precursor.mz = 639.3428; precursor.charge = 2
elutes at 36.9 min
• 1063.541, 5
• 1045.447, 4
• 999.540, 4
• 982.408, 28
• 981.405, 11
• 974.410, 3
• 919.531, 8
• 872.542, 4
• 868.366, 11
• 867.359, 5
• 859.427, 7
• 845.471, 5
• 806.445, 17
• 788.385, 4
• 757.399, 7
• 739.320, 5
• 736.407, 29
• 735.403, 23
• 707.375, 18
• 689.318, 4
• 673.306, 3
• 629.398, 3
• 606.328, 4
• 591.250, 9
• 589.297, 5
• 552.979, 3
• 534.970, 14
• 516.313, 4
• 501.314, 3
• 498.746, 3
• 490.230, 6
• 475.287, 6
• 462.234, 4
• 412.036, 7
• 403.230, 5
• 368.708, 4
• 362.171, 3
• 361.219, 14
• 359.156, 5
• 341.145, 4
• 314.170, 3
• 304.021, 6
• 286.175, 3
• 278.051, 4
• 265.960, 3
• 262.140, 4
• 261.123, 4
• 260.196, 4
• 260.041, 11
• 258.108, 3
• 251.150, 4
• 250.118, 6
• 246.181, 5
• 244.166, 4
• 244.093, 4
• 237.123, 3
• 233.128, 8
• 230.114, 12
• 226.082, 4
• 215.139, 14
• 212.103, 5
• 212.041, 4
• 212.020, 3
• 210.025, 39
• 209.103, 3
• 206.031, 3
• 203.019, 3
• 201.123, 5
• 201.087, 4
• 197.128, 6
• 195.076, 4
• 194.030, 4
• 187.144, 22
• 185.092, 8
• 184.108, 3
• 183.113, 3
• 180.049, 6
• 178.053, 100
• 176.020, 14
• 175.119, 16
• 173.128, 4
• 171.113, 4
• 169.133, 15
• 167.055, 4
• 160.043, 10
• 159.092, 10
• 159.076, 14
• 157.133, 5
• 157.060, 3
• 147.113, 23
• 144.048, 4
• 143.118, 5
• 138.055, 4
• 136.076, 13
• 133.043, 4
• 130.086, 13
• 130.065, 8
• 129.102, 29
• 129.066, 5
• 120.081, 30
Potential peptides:
- TLAM(ox)DTILANAK (90%)
Modified residues: oxidation on M4 | Molecular formula: C54H96N14O19S | Theoretical neutral mass: 1276.6697 Da | Precursor mass error: +1.1 ppm | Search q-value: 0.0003 | Neutral mass: 1276.671 Da | Stretches of unproven order: T1-L2, D5-T6, A9-A11
Peaks accounted for:
147.113  y1
403.230  y4
516.313  y5
629.398  y6
845.471  y8
1063.541  y10
215.139  b2
286.175  b3
129.102  y1-H2O
130.086  y1-NH3
201.123  y2-NH3
999.540  y10-CH4SO
197.128  b2-H2O
187.144  a2

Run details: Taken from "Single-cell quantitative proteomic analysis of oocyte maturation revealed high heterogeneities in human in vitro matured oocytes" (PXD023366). Source organism: Homo sapiens. Sample details: material: oocyte (single cell); time: germinal vesicle stage; treatment: none (immature). Enzymatic digestion was performed using trypsin. Run on Q Exactive HF, fragmented with HCD.